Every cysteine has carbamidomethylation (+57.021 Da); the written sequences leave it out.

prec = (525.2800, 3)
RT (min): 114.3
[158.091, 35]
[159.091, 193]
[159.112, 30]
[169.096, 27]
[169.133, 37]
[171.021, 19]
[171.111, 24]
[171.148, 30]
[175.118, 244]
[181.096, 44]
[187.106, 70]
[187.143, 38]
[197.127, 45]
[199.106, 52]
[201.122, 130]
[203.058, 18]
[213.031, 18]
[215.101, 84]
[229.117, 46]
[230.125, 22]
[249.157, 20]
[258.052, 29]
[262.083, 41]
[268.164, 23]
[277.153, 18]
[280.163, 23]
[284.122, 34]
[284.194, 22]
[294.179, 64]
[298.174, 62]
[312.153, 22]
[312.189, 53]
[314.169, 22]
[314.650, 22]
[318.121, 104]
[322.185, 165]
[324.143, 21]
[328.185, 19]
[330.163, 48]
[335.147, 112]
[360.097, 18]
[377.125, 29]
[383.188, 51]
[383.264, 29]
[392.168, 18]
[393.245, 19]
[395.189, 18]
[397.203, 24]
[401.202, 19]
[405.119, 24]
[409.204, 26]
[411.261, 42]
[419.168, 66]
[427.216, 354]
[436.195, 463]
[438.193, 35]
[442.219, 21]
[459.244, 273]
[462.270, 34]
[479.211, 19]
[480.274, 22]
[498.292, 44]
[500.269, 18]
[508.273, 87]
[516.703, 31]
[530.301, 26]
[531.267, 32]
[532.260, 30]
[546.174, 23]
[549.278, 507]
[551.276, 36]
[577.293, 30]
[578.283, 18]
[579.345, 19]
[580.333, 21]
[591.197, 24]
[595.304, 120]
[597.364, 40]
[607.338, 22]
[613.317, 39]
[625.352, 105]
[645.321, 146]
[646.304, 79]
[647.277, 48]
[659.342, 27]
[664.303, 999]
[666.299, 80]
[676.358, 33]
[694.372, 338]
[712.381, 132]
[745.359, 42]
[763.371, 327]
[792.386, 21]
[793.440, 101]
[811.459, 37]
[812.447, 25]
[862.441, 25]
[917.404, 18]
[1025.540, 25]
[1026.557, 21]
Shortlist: {"VPTIDVSVVDLTCR": "confident"}
Modified residues: only the fixed ones; Molecular formula: C67H116N18O23S; Intensity explained: 70%; Cleavages seen: 11 of 13; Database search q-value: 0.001
What each peak is:
mz,ion
158.091,y1-NH3
159.112,internal VS-CO
169.096,internal VS-H2O
169.133,a2
171.111,internal PT-CO
175.118,y1
181.096,internal PT-H2O
187.106,internal VS
197.127,b2
199.106,internal PT
201.122,internal ID-CO
215.101,internal DV
229.117,internal ID
262.083,internal TC
280.163,b3-H2O
294.179,internal PTI-H2O
298.174,b3
312.153,internal TID-H2O
312.189,internal PTI
314.169,internal VVD
318.121,y2-NH3
324.143,y5-NH3²⁺
328.185,internal IDV
330.163,internal TID
335.147,y2
383.264,a4
393.245,b4-H2O
401.202,internal DVSV
411.261,b4
419.168,y3-NH3
427.216,internal PTID
436.195,y3
508.273,b5-H2O
531.267,y4-H2O
549.278,y4
607.338,b6-H2O
613.317,internal PTIDVS
625.352,b6
647.277,y5-NH3
664.303,y5
694.372,b7-H2O
712.381,b7
745.359,y6-H2O
763.371,y6
793.440,b8-H2O
862.441,y7
1025.540,b10

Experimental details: Enzyme used for proteolysis: trypsin. Run on Q Exactive.